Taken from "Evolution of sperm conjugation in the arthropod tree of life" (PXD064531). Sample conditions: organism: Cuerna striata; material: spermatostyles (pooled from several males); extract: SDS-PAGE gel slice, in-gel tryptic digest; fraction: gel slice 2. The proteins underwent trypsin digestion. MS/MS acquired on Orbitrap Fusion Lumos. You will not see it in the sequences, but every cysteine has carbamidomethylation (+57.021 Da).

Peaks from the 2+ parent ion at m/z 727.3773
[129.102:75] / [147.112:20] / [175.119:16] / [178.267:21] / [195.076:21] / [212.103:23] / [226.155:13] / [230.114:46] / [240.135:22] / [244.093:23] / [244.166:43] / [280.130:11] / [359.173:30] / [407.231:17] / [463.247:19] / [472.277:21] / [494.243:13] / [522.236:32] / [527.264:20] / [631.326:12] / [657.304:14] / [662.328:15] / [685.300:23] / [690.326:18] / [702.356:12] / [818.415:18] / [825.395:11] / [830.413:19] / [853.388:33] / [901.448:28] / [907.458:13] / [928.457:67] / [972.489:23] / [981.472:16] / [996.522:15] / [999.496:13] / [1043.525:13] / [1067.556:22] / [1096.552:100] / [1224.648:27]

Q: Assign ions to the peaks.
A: y1-H2O 129.10; y1 147.11; b2-H2O 212.10; y2-H2O 226.16; b2 230.11; y2 244.17; PNF internal 359.17; y3 407.23; PNFY internal 522.24; PAPNF internal 527.26; PNFYY internal 685.30; PAPNFY internal 690.33; y7 928.46; y8 999.50; y9 1096.55; y10 1224.65

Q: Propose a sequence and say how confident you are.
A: TQKPAPNFYYPK
P(correct): 0.99